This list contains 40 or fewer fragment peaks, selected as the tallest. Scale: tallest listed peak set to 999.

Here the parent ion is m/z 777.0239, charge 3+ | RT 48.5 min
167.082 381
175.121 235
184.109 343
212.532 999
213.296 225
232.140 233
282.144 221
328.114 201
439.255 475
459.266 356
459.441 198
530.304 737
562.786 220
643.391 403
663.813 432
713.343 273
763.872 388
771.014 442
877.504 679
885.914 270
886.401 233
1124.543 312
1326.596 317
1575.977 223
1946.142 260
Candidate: QMEK[+42.0106]DETVSDC[+57.0215]SPHIANIGR
Reliability: very likely, 95%
Not ruled out: none
Modified residues: acetylation on K4 and carbamidomethylation on C11
Elemental formula: C94H153N29O36S2
Calculated monoisotopic mass: 2328.0474 Da
Precursor mass error: +1.0 ppm
Cleavages seen: 11 of 19
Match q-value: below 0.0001
Species: Homo sapiens
Residues the ladder does not order: Q1-K4, D5-E6, S9-D10, C11-S12, P13-H14, N17-I18
Identified fragments:
ion	m/z
y1	175.121
y2	232.140
y8^2	439.255
y4	459.266
y5	530.304
y10^2	562.786
y6	643.391
y12^2	663.813
y13^2	713.343
y14^2	763.872
p-H2O^3	771.014
y8	877.504
y16^2	885.914
y10	1124.543
y12	1326.596

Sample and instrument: Sample origin: Homo sapiens. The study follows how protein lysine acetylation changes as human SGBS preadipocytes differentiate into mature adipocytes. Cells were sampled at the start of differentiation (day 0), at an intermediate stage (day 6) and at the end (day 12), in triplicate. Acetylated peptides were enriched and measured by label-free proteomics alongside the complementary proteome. Sample details: strain: SGBS; material: differentiating adipocytes (cells); treatment: adipogenic differentiation; extract: acetyl-lysine immunoaffinity enriched peptides. Protease used: trypsin. Mass spectrometer used: Q Exactive HF.